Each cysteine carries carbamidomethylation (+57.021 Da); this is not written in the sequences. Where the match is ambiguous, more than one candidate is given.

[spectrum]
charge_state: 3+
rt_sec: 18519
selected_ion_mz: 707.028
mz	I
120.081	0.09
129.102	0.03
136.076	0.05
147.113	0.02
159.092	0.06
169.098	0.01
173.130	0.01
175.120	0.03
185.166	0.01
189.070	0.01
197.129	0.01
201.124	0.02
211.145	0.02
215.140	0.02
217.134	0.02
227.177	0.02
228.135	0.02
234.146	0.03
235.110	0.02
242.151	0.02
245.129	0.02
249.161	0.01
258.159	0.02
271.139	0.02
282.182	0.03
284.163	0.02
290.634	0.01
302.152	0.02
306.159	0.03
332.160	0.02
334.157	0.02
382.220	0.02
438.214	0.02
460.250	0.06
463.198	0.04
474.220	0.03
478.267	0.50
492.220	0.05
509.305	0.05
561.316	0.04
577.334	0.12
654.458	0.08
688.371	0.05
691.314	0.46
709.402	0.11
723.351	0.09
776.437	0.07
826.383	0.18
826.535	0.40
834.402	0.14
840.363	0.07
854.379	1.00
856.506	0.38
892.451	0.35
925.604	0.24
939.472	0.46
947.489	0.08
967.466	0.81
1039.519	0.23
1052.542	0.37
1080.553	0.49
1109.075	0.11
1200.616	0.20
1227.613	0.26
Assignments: {"147.11": "y1", "234.15": "y2", "478.27": "y4", "577.33": "y5", "892.45": "y7", "1039.52": "y8", "492.22": "b4", "691.31": "b7", "854.38": "b8", "967.47": "b9", "1080.55": "b10", "1227.61": "b11", "129.10": "y1-H2O", "460.25": "y4-H2O", "688.37": "y6-H2O", "438.21": "y7-NH3++", "826.38": "a8", "939.47": "a9", "197.13": "int. VP", "217.13": "int. PF-CO", "227.18": "int. IL", "235.11": "int. FS", "245.13": "int. PF", "306.16": "int. FW-CO", "332.16": "int. PFS", "334.16": "int. FW", "463.20": "int. FWE", "120.08": "imm F", "136.08": "imm Y", "159.09": "imm W"}
Putative IDs:
  RGYDAAGYILFWEVPFSK, 99%
Monoisotopic mass: 2118.0575 Da
Intensity explained: 67%
Bond coverage: 10 of 17
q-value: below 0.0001
Measured neutral mass: 2118.062 Da
Probably mixed in: MGLWVTAPIALLK [z=2] - b2 189.07, b3 302.15, y6 654.46, y8 826.54, y9 925.60

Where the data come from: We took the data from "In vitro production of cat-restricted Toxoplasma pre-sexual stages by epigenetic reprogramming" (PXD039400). The study's record names Homo sapiens and Toxoplasma gondii RH. Infected human fibroblasts were lysed in cell lysis buffer. Proteins were stacked on a NuPAGE gel and digested in-gel with trypsin. NanoLC-MS/MS used a 200 cm µPAC column, a 360-min gradient and a Q Exactive HF. The sample: strain: RH AP2XII-1 mAID / AP2XI-2 mAID; material: infected human foreskin fibroblast cells; genotype: AP2XII-1 and AP2XI-2 conditional double knockdown (auxin-inducible degron); treatment: indole-3-acetic acid (AP2 depletion); time: 48 h; medium: DMEM with 10% fetal bovine serum. enzyme=trypsin. The experiment used Q Exactive HF as its mass spectrometer.